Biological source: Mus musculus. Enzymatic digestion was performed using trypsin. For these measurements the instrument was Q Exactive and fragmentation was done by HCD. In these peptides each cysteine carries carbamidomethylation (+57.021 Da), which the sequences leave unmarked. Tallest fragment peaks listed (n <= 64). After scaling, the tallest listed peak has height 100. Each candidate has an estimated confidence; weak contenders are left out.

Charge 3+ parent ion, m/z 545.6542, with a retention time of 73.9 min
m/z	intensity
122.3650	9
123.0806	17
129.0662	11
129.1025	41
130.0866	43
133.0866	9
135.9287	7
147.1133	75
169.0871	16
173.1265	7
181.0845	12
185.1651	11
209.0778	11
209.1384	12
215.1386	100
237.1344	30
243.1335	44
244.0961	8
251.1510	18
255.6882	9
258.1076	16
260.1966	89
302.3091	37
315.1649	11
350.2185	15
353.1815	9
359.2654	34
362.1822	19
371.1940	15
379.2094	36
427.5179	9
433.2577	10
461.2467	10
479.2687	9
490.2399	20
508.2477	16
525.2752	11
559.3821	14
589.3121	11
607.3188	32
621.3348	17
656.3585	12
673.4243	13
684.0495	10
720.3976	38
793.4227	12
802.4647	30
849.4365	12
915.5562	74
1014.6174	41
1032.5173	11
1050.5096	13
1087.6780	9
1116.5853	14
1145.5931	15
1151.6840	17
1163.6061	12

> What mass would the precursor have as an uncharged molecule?
A neutral mass of 1633.941 Da follows from (m/z − 1.00728) × 3.

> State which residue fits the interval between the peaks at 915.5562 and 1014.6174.
The spacing of 99.0612 matches valine (V), whose residue mass is 99.0684.

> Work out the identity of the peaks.
a2+ = 215.1386, y2+ = 260.1966, y1+ = 147.1133, y8+ = 915.5562, b2+ = 243.1335, y1-NH3+ = 130.0866, y9+ = 1014.6174, y1-H2O+ = 129.1025, b6+ = 720.3976, internal-QIH = 379.2094, y3+ = 359.2654, internal-HV = 237.1344, y7+ = 802.4647, internal-IH = 251.1510, b5+ = 621.3348, y10+ = 1151.6840, internal-EQ = 258.1076, internal-EQIH = 508.2477, b3+ = 371.1940, b10-H2O+ = 1145.5931, internal-IHV = 350.2185, y5+ = 559.3821, y6+ = 673.4243, b10+ = 1163.6061, internal-HV-CO = 209.1384, internal-NSL = 315.1649, b3-H2O+ = 353.1815

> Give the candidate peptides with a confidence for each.
LEQIHVLENSLVLK, probability 99%

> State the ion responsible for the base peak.
m/z: 215.1386 | Ion: a2+ | Description: the first 2 residues (LE), charge 1+, minus CO

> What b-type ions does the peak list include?
b2, b3, b5, b6 and b10.

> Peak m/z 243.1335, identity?
The ion observed at m/z 243.1335 is b2+. It represents the first 2 residues (LE), charge 1+.

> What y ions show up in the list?
y1, y2, y3, y5, y6, y7, y8, y9 and y10.